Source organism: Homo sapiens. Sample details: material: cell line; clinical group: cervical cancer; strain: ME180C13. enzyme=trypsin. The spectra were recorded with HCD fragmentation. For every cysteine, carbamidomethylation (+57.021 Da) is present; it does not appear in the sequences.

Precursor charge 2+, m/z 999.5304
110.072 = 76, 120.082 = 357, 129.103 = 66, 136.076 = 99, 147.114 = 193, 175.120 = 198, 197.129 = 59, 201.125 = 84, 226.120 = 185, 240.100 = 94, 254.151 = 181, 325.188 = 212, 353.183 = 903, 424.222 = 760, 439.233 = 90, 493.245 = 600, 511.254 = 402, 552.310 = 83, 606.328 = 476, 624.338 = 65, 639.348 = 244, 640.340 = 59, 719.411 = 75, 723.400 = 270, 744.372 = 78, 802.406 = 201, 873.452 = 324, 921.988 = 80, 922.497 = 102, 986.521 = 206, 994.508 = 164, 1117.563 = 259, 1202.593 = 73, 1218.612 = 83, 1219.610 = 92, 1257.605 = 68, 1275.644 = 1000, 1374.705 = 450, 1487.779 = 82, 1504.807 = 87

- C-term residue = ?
  Arginine, R.

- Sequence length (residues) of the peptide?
  The peptide is 18 residues long.

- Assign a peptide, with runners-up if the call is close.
  (pyro)-QQLASLVGTMLAYSLTYR
Probability correct: 99%

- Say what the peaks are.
  immonium Y (136.08), y1 (175.12), internal SL (201.13), b2 (240.10), a3 (325.19), b3 (353.18), b4 (424.22), y3 (439.23), b5-H2O (493.25), b5 (511.25), y4 (552.31), b6-H2O (606.33), b6 (624.34), y5 (639.35), b7 (723.40), y6 (802.41), y7 (873.45), y8 (986.52), b10-H2O (994.51), y9 (1117.56), y10 (1218.61), y10 iso1 (1219.61), y11-H2O (1257.61), y11 (1275.64), y12 (1374.71), y13 (1487.78)

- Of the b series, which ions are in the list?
  b2, b3, b4, b5, b6 and b7.

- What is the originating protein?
  Chromosome transmission fidelity protein 18 homolog (CHTF18, Q8WVB6), residues 787 to 804.